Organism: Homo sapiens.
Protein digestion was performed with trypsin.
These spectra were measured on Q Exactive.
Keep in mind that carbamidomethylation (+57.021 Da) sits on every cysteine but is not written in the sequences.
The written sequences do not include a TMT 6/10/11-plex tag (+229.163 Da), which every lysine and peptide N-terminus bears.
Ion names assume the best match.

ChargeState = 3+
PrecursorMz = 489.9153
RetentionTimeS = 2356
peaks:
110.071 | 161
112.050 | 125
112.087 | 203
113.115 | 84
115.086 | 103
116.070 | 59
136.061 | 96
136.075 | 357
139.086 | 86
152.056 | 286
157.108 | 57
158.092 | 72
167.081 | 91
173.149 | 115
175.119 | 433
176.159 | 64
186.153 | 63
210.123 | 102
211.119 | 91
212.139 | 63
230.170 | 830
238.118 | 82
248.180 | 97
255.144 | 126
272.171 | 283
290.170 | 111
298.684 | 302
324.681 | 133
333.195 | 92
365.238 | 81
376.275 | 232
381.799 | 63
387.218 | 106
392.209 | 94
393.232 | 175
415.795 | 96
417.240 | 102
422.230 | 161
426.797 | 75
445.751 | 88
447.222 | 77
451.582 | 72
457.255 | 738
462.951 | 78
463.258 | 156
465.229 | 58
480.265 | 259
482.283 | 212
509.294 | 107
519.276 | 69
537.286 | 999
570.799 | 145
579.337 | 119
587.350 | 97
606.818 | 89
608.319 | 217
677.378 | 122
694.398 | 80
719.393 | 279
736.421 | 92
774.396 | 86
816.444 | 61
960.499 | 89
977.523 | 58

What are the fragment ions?
| m/z | ion |
|---|---|
| 112.087 | immonium R-NH3 |
| 136.075 | immonium Y |
| 157.108 | y1-H2O |
| 158.092 | y1-NH3 |
| 175.119 | y1 |
| 230.170 | cleaved tag |
| 255.144 | y2-NH3 |
| 272.171 | y2 |
| 290.170 | y5-NH3^2+ |
| 298.684 | y5^2+ |
| 333.195 | y6-H3PO4^2+ |
| 365.238 | a1 |
| 393.232 | b1 |
| 417.240 | y8-H3PO4^2+ |
| 445.751 | y9-H3PO4^2+ |
| 457.255 | parent-H3PO4^3+ |
| 480.265 | b2 |
| 482.283 | y4-NH3 |
| 509.294 | a3 |
| 519.276 | b3-H2O |
| 537.286 | b3 |
| 579.337 | y5-NH3 |
| 736.421 | y7-H3PO4 |
| 774.396 | b6-H3PO4 |
| 977.523 | y10-H3PO4 |

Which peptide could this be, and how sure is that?
YSGPAS[Phospho]PARPR
Estimated confidence: confident

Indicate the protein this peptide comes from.
ATPase family AAA domain-containing protein 2 (ATAD2, Q6PL18), residues 322 to 332.